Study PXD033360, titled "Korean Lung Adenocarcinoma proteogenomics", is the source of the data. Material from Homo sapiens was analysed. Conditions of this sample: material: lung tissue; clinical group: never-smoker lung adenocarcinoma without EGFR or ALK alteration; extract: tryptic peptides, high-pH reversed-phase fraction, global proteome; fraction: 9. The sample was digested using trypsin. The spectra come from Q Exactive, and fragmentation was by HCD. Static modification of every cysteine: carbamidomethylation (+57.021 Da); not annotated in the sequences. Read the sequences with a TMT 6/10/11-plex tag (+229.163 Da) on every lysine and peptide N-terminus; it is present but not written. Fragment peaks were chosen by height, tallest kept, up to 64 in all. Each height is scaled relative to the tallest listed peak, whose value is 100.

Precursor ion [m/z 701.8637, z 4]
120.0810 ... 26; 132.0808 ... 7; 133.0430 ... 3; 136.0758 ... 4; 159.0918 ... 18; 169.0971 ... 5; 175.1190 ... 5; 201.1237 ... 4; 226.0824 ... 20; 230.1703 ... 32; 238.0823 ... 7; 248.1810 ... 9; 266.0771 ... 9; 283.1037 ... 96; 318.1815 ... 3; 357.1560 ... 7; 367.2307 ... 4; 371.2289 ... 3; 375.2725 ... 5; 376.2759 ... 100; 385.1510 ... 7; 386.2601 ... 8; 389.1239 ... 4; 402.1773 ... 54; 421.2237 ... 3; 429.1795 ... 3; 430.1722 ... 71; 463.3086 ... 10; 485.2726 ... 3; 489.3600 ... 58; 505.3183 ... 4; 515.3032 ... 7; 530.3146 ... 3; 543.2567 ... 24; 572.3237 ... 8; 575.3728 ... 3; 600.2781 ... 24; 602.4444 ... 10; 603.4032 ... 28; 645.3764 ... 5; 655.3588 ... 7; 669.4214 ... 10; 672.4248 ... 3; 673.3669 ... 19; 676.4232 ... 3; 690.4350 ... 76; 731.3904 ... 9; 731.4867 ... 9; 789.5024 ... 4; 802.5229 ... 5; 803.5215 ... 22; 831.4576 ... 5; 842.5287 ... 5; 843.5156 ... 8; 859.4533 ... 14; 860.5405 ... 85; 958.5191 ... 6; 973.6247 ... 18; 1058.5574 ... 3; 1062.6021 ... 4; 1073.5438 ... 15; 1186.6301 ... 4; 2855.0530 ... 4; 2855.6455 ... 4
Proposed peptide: GVEGTWVDICNNPAMEAEILK
Estimated confidence: secure
Modified residues: only the fixed ones | Theoretical neutral mass: 2803.4290 Da | Error: -1.2 ppm | Intensity explained: 33% | Cleavages seen: 14 of 20 | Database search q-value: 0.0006 | Observed mass: 2803.426 Da
Peak annotations:
y1 376.28
y2 489.36
intact tag 230.17
b5 673.37
immonium W 159.09
b8 1073.54
b6 859.45
y3 602.44
y4 731.49
b4 572.32
b2 386.26
b5-H2O 655.36
b3 515.30
b7 958.52
a5 645.38
a6 831.46
y5 802.52
y7 1062.60
CNN internal 389.12
b9 1186.63
immonium C(cam) 133.04
PAME internal 429.18